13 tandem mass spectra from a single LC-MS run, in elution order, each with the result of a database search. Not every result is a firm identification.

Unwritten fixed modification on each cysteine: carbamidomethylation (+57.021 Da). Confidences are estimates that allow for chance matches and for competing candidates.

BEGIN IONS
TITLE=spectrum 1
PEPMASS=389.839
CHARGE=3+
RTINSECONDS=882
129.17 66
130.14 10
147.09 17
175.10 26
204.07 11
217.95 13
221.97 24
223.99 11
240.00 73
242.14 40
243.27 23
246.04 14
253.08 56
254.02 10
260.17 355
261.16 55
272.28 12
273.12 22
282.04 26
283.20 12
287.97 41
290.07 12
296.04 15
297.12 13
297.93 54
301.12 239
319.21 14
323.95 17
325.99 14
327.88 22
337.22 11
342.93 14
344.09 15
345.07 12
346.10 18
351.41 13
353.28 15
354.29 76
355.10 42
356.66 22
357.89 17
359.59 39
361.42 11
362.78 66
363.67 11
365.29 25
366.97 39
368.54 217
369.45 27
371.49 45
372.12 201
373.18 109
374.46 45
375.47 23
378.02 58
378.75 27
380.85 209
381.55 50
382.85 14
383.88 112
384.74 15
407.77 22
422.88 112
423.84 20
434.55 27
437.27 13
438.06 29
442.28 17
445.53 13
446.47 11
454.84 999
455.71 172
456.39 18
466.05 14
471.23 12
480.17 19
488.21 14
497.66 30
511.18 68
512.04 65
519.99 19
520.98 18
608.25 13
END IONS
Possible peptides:
1) M[Dioxidation]HHAM[Oxidation]HDLK	85%
2) other	15%
Peaks accounted for: 260.17 y2+, 273.12 a2+, 301.12 b2+, 383.88 parent-H2O+++, 438.06 b3+, 454.84 b7++

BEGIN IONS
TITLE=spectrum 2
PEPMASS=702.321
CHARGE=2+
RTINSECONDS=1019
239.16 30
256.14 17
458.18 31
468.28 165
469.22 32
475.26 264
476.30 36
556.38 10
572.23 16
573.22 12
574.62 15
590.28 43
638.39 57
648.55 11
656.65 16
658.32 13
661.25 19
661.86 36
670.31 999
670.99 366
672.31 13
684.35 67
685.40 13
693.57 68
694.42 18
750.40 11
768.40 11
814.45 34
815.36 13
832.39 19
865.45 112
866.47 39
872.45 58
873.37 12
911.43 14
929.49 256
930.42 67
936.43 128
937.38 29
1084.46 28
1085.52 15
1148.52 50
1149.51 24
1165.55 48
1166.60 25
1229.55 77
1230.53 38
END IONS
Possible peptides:
1) VRPDM[Oxidation]AQN[Deamidated]NADR	80%
2) other	20%
Peaks accounted for: 239.16 b2-NH3+, 458.18 y4-NH3+, 468.28 b4+, 469.22 b4+ isotope, 475.26 y4+, 476.30 y4+ isotope, 590.28 y5+, 693.57 parent-H2O++, 814.45 b7+, 815.36 b7+ isotope, 911.43 b8-H2O+, 929.49 b8+, 930.42 b8+ isotope, 936.43 y8+, 937.38 y8+ isotope, 1148.52 y10+, 1149.51 y10+ isotope, 1229.55 b11+, 1230.53 b11+ isotope

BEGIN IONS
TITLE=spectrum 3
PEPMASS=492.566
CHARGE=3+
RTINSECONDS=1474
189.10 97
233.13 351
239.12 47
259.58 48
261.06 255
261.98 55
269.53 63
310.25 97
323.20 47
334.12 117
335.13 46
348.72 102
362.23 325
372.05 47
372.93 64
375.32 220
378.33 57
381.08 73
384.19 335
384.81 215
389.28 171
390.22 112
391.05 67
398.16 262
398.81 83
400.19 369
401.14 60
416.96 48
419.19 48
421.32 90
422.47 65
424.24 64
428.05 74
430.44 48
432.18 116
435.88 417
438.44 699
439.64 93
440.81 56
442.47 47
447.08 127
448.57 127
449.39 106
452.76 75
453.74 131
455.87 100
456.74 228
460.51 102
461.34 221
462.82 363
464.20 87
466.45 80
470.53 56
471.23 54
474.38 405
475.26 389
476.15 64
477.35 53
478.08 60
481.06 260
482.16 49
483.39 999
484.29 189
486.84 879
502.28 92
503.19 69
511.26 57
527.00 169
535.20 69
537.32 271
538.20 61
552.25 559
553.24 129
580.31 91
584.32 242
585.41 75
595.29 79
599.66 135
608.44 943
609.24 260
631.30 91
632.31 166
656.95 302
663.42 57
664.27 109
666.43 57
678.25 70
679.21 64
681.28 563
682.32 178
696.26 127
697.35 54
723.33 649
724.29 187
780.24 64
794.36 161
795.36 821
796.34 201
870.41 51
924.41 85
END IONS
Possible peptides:
1) M[Dioxidation]PYKGSVENGAYK	90%
Peaks accounted for: 233.13 a2+, 261.06 b2+, 310.25 y2+, 348.72 b6++, 389.28 b7-H2O++, 398.16 b7++, 424.24 b3+, 453.74 b8-H2O++ or y9-H2O++, 462.82 y9++ or b8++, 486.84 parent-H2O+++, 527.00 y10++, 552.25 y5+ or b4+, 608.44 y11++, 656.95 y12++, 664.27 y6-NH3+, 678.25 b6-H2O+, 681.28 y6+, 682.32 y6+ isotope, 696.26 b6+, 697.35 b6+ isotope, 795.36 b7+, 796.34 b7+ isotope, 924.41 y9+ or b8+

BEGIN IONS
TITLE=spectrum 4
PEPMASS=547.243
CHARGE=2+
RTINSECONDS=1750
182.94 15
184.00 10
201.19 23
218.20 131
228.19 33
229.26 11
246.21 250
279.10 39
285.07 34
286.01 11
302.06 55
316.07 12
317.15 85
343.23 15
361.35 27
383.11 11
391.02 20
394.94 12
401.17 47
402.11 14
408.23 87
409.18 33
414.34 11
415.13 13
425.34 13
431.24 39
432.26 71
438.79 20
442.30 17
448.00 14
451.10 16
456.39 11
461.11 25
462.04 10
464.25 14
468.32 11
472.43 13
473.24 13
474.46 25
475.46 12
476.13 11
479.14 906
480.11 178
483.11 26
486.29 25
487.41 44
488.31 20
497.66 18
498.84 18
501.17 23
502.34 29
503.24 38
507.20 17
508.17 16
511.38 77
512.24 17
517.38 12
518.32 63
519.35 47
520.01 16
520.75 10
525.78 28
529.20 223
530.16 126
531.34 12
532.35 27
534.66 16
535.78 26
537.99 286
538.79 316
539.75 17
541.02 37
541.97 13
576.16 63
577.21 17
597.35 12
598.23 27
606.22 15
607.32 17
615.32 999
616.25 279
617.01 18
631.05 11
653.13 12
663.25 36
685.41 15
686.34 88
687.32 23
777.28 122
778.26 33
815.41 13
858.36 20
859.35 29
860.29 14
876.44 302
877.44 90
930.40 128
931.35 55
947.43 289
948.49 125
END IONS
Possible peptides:
1) YDEAPSNVAQ	99%
Peaks accounted for: 218.20 y2+, 279.10 b2+, 317.15 y3+, 408.23 b3+, 409.18 b3+ isotope, 431.24 y4+, 461.11 b4-H2O+, 462.04 b4-H2O+ isotope, 479.14 b4+, 480.11 b4+ isotope, 501.17 y5-NH3+, 518.32 y5+, 576.16 b5+, 577.21 b5+ isotope, 598.23 y6-NH3+, 615.32 y6+, 616.25 y6+ isotope, 663.25 b6+, 686.34 y7+, 687.32 y7+ isotope, 777.28 b7+, 778.26 b7+ isotope, 858.36 b8-H2O+, 859.35 b8-NH3+, 860.29 b8-NH3+ isotope, 876.44 b8+, 877.44 b8+ isotope, 930.40 y9+, 931.35 y9+ isotope, 947.43 b9+, 948.49 b9+ isotope

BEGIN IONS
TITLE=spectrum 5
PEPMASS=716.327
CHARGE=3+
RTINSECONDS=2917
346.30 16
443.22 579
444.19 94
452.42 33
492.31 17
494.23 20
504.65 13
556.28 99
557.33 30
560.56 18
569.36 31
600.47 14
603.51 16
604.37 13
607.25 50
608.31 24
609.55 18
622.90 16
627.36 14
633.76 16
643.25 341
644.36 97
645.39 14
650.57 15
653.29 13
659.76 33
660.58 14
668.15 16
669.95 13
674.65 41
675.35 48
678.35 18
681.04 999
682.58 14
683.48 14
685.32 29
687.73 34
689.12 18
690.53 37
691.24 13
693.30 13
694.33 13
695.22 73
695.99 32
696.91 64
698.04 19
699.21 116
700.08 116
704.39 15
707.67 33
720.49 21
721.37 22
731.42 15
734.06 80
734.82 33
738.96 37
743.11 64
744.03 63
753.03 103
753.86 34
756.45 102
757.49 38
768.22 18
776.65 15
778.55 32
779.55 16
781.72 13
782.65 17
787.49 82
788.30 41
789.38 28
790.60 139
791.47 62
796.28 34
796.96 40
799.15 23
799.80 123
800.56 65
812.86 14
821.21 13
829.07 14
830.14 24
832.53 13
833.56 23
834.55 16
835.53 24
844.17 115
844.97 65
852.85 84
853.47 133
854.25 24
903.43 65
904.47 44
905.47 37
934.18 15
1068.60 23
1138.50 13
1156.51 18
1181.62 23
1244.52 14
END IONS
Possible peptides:
1) IHGLADCM[Dioxidation]QGEM[Oxidation]ISLPGNR	85%
2) other	15%
Peaks accounted for: 443.22 y4+, 444.19 y4+ isotope, 556.28 y5+, 557.33 y5+ isotope, 607.25 b6+, 608.31 b6+ isotope, 643.25 y6+, 644.36 y6+ isotope, 753.03 b13++, 756.45 y7+, 757.49 y7+ isotope, 787.49 b14-H2O++, 796.28 b14++, 844.17 b15-H2O++ or b15-NH3++, 852.85 b15++, 903.43 y8+, 904.47 y8+ isotope

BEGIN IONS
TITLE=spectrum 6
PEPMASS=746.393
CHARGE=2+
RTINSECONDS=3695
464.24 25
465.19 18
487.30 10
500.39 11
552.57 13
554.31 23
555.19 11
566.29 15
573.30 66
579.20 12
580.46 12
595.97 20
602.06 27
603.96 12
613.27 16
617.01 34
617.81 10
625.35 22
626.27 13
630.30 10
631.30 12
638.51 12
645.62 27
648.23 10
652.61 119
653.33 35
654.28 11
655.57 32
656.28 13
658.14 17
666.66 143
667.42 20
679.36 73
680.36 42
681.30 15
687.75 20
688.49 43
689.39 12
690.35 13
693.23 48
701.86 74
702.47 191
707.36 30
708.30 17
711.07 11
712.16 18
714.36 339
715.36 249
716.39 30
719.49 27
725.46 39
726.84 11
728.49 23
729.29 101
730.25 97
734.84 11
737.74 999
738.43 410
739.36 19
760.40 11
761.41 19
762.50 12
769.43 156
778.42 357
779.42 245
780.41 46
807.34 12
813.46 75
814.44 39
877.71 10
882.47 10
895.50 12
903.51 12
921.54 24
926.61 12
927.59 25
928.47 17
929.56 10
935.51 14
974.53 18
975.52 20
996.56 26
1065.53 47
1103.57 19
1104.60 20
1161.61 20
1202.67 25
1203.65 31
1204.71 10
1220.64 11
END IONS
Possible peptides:
1) GNHASVIVPVEVEAA	99%
Peaks accounted for: 666.66 b13++, 679.36 b7+, 680.36 b7+ isotope, 714.36 y7+, 737.74 parent-H2O++, 778.42 b8+, 813.46 y8+, 814.44 y8+ isotope, 1202.67 b12+

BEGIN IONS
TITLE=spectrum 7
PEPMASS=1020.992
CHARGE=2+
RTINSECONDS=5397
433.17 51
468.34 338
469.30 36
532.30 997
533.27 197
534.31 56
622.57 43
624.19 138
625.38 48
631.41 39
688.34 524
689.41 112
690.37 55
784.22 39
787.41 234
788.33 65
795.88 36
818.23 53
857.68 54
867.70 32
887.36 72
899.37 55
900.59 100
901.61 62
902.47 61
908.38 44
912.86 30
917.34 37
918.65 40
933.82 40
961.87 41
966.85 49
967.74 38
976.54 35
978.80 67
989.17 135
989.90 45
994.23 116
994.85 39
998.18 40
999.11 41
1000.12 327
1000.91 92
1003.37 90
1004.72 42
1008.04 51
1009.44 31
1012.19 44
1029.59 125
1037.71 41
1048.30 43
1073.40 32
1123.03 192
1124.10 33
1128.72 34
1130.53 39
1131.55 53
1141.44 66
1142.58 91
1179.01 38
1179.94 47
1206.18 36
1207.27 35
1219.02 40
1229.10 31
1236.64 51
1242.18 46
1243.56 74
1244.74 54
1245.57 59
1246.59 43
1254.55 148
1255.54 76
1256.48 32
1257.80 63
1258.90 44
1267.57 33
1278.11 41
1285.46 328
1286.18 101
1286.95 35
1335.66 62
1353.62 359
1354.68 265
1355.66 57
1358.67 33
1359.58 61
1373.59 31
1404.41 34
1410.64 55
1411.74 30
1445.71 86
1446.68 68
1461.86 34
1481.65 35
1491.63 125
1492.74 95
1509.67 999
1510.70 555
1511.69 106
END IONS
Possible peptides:
1) MVADM[Dioxidation]GFDIEIVGVPIM[Oxidation]R	60%
2) M[Dioxidation]VADMGFDIEIVGVPIM[Oxidation]R	30%
3) other	10%
Localization is not certain.
Peaks accounted for, taking the likeliest candidate: 532.30 y4+, 533.27 y4+ isotope, 631.41 y5+, 688.34 y6+, 689.41 y6+ isotope, 784.22 b7+, 787.41 y7+, 788.33 y7+ isotope, 899.37 b8+, 900.59 y8+, 901.61 y8+ isotope, 1029.59 y9+, 1141.44 b10+, 1142.58 y10+, 1254.55 b11+, 1255.54 b11+ isotope, 1335.66 b12-H2O+, 1353.62 b12+, 1354.68 b12+ isotope, 1410.64 b13+, 1411.74 b13+ isotope, 1461.86 y13+, 1491.63 b14-H2O+, 1492.74 b14-H2O+ isotope, 1509.67 b14+, 1510.70 b14+ isotope

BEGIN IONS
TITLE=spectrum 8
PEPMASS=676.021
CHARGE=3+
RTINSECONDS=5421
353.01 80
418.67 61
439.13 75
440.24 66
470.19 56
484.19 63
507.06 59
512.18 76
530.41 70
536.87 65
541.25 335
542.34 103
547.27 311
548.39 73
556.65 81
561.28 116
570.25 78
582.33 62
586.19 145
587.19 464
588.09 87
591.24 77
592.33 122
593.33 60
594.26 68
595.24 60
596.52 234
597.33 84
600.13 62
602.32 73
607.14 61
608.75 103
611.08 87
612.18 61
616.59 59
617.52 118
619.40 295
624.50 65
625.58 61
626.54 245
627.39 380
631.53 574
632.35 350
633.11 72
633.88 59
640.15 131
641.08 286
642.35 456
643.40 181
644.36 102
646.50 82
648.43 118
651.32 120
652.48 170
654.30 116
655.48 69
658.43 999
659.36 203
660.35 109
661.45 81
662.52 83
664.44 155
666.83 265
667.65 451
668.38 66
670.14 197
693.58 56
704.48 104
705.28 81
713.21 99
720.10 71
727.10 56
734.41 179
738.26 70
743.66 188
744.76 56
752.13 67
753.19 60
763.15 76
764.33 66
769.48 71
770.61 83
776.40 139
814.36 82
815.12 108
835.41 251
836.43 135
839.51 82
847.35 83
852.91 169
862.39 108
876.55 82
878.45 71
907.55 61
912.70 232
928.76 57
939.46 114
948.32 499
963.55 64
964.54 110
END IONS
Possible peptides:
1) DIQLATPPQVGAPATEYAAL	85%
2) other	15%
Peaks accounted for: 470.19 b4+, 541.25 b5+, 542.34 b5+ isotope, 596.52 b12++, 642.35 b6+, 643.40 b6+ isotope, 670.14 parent-H2O+++, 738.26 y7+, 835.41 y8+, 912.70 b18++, 948.32 b19++, 963.55 y10+, 964.54 b9+

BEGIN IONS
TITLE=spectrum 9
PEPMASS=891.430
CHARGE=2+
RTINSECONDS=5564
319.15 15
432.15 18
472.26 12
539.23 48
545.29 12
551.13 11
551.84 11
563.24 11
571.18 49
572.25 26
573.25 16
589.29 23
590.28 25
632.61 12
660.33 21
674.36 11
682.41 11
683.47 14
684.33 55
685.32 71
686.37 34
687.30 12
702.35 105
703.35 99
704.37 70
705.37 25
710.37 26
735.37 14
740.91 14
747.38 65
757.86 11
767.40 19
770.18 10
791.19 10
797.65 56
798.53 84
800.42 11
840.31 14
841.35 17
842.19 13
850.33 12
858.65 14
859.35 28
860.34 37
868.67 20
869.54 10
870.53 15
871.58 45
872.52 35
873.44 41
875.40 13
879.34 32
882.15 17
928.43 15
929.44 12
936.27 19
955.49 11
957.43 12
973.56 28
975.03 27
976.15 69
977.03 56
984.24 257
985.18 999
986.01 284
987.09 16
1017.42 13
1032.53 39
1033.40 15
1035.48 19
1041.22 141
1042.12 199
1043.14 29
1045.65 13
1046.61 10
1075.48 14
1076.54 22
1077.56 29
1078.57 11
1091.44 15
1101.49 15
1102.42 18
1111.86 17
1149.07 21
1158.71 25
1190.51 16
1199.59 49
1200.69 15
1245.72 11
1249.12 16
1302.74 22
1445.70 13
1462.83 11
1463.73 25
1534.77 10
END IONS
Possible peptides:
1) TM[Oxidation]ACGSGQLLSDLLSGR	90%
Peaks accounted for: 660.33 y6+, 747.38 y7+, 860.34 y8+, 973.56 y9+, 1158.71 y11+, 1302.74 y13+, 1463.73 b14+

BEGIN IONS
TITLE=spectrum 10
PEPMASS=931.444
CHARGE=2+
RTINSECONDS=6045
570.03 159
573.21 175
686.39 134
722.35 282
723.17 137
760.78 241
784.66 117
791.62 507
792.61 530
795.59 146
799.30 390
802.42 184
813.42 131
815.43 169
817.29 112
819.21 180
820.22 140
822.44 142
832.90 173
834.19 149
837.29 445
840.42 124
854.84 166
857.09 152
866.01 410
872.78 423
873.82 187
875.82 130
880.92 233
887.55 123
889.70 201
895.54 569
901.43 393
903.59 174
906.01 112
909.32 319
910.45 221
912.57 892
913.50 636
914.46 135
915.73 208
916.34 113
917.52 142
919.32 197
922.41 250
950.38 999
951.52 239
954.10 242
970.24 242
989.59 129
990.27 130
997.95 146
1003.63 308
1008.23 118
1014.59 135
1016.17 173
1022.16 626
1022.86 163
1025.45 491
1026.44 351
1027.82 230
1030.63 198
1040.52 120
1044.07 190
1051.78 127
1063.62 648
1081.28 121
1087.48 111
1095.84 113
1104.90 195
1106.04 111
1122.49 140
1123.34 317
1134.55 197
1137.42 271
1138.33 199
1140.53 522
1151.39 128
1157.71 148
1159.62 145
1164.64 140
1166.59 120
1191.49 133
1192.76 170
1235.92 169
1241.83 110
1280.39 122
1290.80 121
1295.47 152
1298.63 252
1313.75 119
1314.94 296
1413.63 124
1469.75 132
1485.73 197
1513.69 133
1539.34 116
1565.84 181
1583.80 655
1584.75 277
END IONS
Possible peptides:
1) AEAGDVANAILDGTDAVM[Oxidation]L	90%
Peaks accounted for: 722.35 y7+, 723.17 y7+ isotope, 799.30 b9+, 837.29 y8+, 912.57 b10+, 913.50 b10+ isotope, 922.41 parent-H2O++, 950.38 y9+, 951.52 y9+ isotope, 1025.45 b11+, 1026.44 b11+ isotope, 1063.62 y10+, 1122.49 b12-H2O+, 1134.55 y11+, 1140.53 b12+, 1298.63 b14+, 1413.63 b15+, 1583.80 b17+, 1584.75 b17+ isotope

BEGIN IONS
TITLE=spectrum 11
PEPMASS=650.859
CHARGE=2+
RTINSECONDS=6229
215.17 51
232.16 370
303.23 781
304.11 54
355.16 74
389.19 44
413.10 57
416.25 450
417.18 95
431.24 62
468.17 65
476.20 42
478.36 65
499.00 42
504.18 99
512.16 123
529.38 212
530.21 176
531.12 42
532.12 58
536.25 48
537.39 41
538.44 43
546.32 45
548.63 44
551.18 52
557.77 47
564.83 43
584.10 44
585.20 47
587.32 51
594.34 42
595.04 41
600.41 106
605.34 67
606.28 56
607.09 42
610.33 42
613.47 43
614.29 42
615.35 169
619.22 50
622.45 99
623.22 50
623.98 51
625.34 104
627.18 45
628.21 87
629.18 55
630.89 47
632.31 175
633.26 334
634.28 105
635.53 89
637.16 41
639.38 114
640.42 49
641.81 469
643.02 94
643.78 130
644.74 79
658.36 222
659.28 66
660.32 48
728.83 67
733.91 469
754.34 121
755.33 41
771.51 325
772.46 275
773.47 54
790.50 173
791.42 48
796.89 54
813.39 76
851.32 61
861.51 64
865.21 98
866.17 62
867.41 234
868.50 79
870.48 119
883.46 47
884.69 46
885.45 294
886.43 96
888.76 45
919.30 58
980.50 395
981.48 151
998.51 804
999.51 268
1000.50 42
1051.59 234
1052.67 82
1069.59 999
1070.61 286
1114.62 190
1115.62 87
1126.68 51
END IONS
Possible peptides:
1) SVDEVLELLAGR	99%
Peaks accounted for: 215.17 y2-NH3+, 232.16 y2+, 303.23 y3+, 413.10 b4-H2O+, 416.25 y4+, 417.18 y4+ isotope, 431.24 b4+, 512.16 b5-H2O+, 529.38 y5+, 530.21 b5+, 531.12 b5+ isotope, 615.35 a6+, 625.34 b6-H2O+, 641.81 parent-H2O++, 658.36 y6+, 659.28 y6+ isotope, 754.34 b7-H2O+, 755.33 b7-H2O+ isotope, 771.51 y7+, 867.41 b8-H2O+, 868.50 b8-H2O+ isotope, 870.48 y8+, 885.45 b8+, 886.43 b8+ isotope, 980.50 b9-H2O+, 981.48 b9-H2O+ isotope, 998.51 b9+, 1051.59 b10-H2O+, 1052.67 b10-H2O+ isotope, 1069.59 b10+, 1070.61 b10+ isotope, 1114.62 y10+, 1115.62 y10+ isotope, 1126.68 b11+

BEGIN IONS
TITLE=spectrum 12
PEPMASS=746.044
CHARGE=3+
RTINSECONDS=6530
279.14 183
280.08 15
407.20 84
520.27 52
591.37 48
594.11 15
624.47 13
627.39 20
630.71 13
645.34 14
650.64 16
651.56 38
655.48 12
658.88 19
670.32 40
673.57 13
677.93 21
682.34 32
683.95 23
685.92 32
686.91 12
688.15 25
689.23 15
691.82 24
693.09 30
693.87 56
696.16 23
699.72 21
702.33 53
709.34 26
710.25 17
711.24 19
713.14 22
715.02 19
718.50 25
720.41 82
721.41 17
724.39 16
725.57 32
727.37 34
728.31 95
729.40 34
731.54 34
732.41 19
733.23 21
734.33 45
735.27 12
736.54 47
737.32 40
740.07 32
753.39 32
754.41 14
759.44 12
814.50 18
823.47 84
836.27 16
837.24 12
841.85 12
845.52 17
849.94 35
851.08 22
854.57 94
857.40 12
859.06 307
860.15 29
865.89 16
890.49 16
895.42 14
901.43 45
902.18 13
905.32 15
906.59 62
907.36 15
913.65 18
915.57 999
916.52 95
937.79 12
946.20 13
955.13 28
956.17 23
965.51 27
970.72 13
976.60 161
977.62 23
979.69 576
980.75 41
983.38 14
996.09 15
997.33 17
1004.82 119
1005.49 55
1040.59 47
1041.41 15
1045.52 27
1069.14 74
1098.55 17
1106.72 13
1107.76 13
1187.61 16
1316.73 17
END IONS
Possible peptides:
1) DLVVDM[Oxidation]THFIESLEAIKPY	99%
Peaks accounted for: 279.14 y2+, 407.20 y3+, 520.27 y4+, 591.37 y5+, 720.41 y6+, 721.41 y6+ isotope, 823.47 b14++, 849.94 b15-H2O++, 859.06 b15++, 915.57 b16++, 955.13 y16++, 979.69 b17++, 1004.82 y17++

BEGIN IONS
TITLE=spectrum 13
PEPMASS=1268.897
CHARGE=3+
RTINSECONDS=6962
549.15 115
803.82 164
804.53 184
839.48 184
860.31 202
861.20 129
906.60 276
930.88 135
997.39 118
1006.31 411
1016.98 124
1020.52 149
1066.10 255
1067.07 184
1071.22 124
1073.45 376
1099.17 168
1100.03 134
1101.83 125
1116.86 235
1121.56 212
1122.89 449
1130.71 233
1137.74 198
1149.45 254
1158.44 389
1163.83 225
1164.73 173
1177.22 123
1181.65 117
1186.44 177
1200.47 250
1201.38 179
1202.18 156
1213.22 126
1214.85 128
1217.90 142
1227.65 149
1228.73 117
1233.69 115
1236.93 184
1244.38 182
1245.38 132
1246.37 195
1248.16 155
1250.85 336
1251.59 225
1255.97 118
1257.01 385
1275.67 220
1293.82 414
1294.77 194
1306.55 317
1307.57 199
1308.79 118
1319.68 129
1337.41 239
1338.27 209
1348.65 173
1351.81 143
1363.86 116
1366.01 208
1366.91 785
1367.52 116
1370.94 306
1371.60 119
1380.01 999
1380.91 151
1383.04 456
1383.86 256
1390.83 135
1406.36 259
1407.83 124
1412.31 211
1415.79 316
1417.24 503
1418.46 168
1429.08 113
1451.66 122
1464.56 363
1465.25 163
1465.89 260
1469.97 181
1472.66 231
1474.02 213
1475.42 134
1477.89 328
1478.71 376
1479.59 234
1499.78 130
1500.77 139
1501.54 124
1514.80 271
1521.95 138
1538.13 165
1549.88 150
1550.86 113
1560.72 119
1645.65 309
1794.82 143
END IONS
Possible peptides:
1) GETQVTDQLTGYGQ[Deamidated]WEYQIQGNSAENENNSWTR	50%
2) GETQVTDQLTGYGQWEYQ[Deamidated]IQGNSAENENNSWTR	15%
3) GETQVTDQLTGYGQWEYQIQGN[Deamidated]SAENENNSWTR	10%
4) GETQVTDQLTGYGQWEYQIQGNSAENENNSWTR with an M+1 precursor	10%
5) other	15%
Peaks accounted for, taking the likeliest candidate: 549.15 y4+, 906.60 y7+, 1006.31 y17++, 1020.52 y8+, 1073.45 b10+, 1130.71 b11+, 1149.45 y9+, 1163.83 y19++, 1257.01 y21++, 1275.67 b12-H2O+, 1366.91 y23++, 1417.24 y24++, 1474.02 y25++, 1478.71 y13+, 1514.80 b27++, 1538.13 y26++, 1645.65 y28++, 1794.82 b16+

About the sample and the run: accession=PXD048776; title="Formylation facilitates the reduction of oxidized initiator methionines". This sample is of Escherichia coli origin. The study asks how formylation or acetylation of initiator methionines affects their oxidation and their enzymatic reduction by methionine sulfoxide reductases. These two runs appear to be in vitro assays of a formylated MobB N-terminal substrate reduced by MsrA or by MsrB. Experimental condition: method: C18 nanoLC, Orbitrap Fusion Lumos, positive mode, DDA CID. Digestion enzyme: trypsin. Fragmentation mode: CID. Fragments were measured at unit resolution, so match them within 0.5 m/z.